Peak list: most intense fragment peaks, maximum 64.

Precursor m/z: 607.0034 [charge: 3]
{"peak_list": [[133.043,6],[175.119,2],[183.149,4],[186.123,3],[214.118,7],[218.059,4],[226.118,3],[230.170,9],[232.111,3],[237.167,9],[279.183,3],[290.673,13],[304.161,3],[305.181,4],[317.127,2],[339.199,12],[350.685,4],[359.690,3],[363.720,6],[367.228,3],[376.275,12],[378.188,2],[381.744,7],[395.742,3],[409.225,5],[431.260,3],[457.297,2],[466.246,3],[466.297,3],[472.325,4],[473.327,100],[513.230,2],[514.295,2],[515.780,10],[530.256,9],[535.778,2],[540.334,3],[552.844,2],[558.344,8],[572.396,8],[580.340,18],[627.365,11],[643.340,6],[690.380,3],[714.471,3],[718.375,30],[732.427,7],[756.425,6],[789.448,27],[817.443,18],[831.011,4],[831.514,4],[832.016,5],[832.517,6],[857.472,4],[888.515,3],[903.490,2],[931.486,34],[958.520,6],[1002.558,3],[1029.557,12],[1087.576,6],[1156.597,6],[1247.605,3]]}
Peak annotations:
y1 +K(tmt)	376.275
y2 +P	473.327
y2(2+)	237.167
y3 +V	572.396
y4 +C(cam)	732.427
y5 +G	789.448
y6 +V	888.515
y7 +N	1002.558
b3 +(tmt)-LGG	457.297
b4 +T	558.344
b5 +C(cam)	718.375
b6 +V	817.443
b7 +N	931.486
b9 +VG	1087.576
b10 +C(cam)	1247.605
b4-H2O	540.334
a5	690.380
a7	903.490
internal VN-CO	186.123
internal VN	214.118
internal GC(cam)	218.059
internal VGC(cam)	317.127
imm C(cam)	133.043
whole tag	230.170
Candidate: (tmt)-LGGTC(cam)VNVGC(cam)VPK(tmt) - 99%
Mods: a TMT 6/10/11-plex tag on the N-terminus, carbamidomethylation on C5, carbamidomethylation on C10 and a TMT 6/10/11-plex tag on K13; Chemical formula: C72[13C]8H137N19[15N]2O22S2; Error: -0.8 ppm; Share of listed intensity explained: 59%; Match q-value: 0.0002; Neutral mass: 1817.988 Da
Looks chimeric with: (tmt)-HVNPIATTLIPEER [z=3] - y1 175.119, y2 304.161, b2 466.297, y4 530.256, b3 580.340, y5 643.340, y6 756.425, y7 857.472, y8 958.520, y9 1029.557

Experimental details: Sample species: Thermochaetoides thermophila. For digestion, trypsin was used. The mass spectrometer used was Q Exactive Plus, with HCD as the fragmentation method.